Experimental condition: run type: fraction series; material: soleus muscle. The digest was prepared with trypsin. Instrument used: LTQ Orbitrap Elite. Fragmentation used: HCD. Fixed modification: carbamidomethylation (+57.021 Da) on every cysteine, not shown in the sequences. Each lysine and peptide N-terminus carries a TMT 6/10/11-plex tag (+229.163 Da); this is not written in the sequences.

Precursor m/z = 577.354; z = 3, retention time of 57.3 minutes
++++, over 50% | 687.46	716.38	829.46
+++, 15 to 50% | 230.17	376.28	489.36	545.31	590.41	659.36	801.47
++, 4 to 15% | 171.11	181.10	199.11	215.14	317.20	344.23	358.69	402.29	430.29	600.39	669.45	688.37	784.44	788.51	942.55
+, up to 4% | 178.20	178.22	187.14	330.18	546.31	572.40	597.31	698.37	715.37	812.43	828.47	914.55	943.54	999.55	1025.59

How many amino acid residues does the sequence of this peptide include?
It contains 12 residues.

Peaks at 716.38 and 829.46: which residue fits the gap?
For a gap of 113.08, the match is leucine or isoleucine (L/I), with residue mass 113.08.

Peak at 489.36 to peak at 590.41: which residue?
A gap of 101.05 fits threonine (T), residue mass 101.05.

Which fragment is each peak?
ion	m/z
y1 +K	376.28
y2 +L	489.36
y3 +T	590.41
y4 +P	687.46
y4++	344.23
y5 +T	788.51
b1 +S	317.20
b2 +I	430.29
b3 +D	545.31
b4 +N	659.36
b5 +G	716.38
b6 +L	829.46
b7 +L	942.55
y3-H2O	572.40
y4-H2O	669.45
b5-H2O	698.37
b6-NH3	812.43
b8-H2O	1025.59
a2	402.29
a6	801.47
a7	914.55
int. GL	171.11
int. TP-H2O	181.10
int. LT-CO	187.14
int. TP	199.11
int. LT	215.14
tag ion	230.17

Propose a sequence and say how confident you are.
SIDNGLLTPTLK
Confidence in the match: firm, 99%

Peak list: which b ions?
b1, b2, b3, b4, b5, b6 and b7.

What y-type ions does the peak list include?
y1, y2, y3, y4 and y5.

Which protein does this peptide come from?
Long-chain-fatty-acid--CoA ligase 1 (Acsl1, P41216), residues 665 to 676.